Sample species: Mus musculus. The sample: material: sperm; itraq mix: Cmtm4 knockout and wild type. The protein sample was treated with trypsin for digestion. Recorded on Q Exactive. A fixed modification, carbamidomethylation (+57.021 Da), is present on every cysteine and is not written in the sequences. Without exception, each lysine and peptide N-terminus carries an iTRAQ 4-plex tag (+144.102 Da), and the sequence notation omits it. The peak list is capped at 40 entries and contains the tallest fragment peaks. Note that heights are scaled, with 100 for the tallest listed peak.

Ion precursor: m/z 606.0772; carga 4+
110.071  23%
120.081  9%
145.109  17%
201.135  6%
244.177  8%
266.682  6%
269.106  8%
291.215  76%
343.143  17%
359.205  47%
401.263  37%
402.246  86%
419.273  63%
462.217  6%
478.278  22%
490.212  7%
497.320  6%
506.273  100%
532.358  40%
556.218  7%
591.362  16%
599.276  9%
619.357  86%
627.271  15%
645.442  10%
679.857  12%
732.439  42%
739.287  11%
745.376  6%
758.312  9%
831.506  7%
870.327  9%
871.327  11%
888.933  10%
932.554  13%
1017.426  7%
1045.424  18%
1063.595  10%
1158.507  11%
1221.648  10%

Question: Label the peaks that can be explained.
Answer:
y1 291.215
y2 419.273
y3 532.358
y3²⁺ 266.682
y4 645.442
y6 831.506
y7 932.554
y8 1063.595
b1 244.177
b2 359.205
b3 506.273
b4 619.357
b5 732.439
b9 1221.648
b10²⁺ 679.857
b11²⁺ 745.376
b14²⁺ 888.933
y2-H2O 401.263
y2-NH3 402.246
a3 478.278
a4 591.362
internal-HM 269.106
internal-PMN 343.143
internal-PMNF 490.212
internal-PMNFH 627.271
internal-PMNFHM 758.312
immonium H 110.071
immonium F 120.081
intact tag 145.109

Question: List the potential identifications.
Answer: VDFILPMNFHMTGELLQK
Estimated confidence: 0.99

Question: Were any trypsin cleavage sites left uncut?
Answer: No site was missed.

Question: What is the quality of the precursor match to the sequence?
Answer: The calculated m/z is 606.0783, so the error is -1.8 ppm.

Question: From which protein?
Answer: Serine protease inhibitor Kazal-type 8 (Spink8, Q09TK9), residues 22 to 39.

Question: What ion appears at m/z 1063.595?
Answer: The peak at m/z 1063.595 comes from y8, that is, the last 8 residues (MTGELLQK), charge 1+.